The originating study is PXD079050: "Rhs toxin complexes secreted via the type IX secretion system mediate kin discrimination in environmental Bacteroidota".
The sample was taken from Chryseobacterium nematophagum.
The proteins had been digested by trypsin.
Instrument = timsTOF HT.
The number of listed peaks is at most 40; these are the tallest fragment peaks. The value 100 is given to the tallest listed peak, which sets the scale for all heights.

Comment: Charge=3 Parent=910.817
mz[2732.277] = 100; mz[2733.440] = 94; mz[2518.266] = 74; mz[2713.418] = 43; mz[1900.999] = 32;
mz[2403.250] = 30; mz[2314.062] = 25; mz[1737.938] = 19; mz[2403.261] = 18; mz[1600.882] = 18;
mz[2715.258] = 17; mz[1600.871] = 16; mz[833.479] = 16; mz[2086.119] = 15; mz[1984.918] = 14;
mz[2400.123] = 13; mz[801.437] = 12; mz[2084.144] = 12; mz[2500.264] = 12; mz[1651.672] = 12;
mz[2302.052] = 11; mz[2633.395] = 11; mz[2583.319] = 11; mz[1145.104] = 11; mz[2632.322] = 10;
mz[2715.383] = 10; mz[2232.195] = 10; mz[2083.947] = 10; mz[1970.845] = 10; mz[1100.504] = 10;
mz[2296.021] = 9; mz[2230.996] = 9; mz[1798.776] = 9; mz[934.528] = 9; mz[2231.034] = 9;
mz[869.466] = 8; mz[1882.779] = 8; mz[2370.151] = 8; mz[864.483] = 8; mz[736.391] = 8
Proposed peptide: VIDNGFAIYHGPINQNLKFEN(deam)VVK
Estimated probability: 0.80
Peaks accounted for:
2518.27 y22
1901.00 y16
2403.25 y21
1737.94 y15
1600.87 y14
2500.26 y22-18
1145.10 y20^2
2232.20 y19
869.47 y15^2
864.48 y7
736.39 y6